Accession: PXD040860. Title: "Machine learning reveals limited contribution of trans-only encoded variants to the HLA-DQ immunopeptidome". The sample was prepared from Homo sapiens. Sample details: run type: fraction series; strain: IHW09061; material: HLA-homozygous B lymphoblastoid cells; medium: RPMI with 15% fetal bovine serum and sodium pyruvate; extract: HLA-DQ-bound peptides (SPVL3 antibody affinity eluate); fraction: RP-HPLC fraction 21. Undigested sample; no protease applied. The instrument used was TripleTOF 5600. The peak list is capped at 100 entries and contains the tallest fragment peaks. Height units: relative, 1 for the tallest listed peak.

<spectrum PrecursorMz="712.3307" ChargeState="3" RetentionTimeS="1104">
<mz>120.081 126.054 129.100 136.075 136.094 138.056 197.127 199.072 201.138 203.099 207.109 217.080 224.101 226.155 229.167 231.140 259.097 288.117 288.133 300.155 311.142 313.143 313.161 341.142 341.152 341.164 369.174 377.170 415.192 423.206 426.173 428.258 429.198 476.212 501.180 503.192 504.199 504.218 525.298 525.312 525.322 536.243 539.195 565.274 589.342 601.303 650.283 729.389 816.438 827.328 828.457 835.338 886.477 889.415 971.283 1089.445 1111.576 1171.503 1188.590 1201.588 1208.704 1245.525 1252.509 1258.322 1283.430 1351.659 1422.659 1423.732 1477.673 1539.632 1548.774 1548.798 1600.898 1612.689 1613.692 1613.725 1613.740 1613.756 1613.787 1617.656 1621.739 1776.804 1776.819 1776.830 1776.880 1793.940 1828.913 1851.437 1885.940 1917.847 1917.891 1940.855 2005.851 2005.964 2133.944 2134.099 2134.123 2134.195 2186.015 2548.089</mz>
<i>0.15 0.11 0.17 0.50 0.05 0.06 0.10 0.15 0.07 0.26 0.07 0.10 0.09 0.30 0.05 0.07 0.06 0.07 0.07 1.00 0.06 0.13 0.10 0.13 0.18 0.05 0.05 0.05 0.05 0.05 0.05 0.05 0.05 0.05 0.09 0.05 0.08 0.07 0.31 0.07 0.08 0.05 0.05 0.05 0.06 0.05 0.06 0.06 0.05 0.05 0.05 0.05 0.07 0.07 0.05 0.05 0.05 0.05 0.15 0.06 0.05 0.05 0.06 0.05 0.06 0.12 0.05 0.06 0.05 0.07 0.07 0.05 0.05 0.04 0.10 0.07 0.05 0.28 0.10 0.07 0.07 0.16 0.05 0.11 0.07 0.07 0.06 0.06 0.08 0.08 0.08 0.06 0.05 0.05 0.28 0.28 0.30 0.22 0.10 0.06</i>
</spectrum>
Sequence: ESAAYFDYKDESGFPKPPS (99%)
Mods: none
Bond coverage: 13 of 18
Source protein: NEDD4 family-interacting protein 1 (NDFIP1, Q9BT67)
Residues: 48-66
Marked peaks:
imm(F)	120.081
imm(Y)	136.075
b2-H2O	199.072
y2	203.099
b2	217.080
b3	288.117
y3	300.155
b4-H2O	341.142
YFD internal	426.173
y4	428.258
b5-H2O	504.218
y5	525.298
YKDE internal	536.243
y7	729.389
y8	816.438
y11	1188.590
y12	1351.659
y14	1613.756
y15	1776.819
y18	2005.964